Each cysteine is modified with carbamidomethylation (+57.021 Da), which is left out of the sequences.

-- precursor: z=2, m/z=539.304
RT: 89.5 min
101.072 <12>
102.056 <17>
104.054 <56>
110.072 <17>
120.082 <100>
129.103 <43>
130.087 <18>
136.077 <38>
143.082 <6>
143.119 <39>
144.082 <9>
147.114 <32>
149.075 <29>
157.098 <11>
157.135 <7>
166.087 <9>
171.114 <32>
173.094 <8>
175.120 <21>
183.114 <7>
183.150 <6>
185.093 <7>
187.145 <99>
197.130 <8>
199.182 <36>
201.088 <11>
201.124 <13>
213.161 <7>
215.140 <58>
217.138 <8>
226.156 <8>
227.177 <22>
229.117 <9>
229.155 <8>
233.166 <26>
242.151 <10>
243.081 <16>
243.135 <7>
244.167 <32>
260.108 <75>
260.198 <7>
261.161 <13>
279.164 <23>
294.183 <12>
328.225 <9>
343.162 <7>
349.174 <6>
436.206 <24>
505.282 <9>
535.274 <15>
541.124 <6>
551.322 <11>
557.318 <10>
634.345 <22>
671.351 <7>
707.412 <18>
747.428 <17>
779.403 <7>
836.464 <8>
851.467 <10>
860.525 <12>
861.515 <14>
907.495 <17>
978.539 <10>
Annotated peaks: 147.114 is y1 +K | 294.183 is y2 +F | 551.322 is y5 +GSL | 707.412 is y7 +GV | 836.464 is y8 +E | 907.495 is y9 +A | 978.539 is y10 +A | 171.114 is b2 +VA | 242.151 is b3 +A | 129.103 is y1-18 | 130.087 is y1-17 | 143.119 is a2 | 343.162 is EGVG internal | 102.056 is immonium E | 120.082 is immonium F
Match: VAAEGVGSLFK (prob. 99%)
Modified residues: none; Molecular formula: C49H80N12O15; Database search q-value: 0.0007; Species: Candida albicans; Neutral mass: 1076.593 Da; Order not fixed by the main ion series: G5-V6, G7-L9

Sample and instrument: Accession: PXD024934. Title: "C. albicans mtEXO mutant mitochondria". Source species: Candida albicans. Recorded for this sample: material: isolated mitochondria; extract: FASP trypsin digest. The enzyme used for digestion was trypsin. Mass spectrometer: LTQ Orbitrap Elite. Fragmentation method: HCD.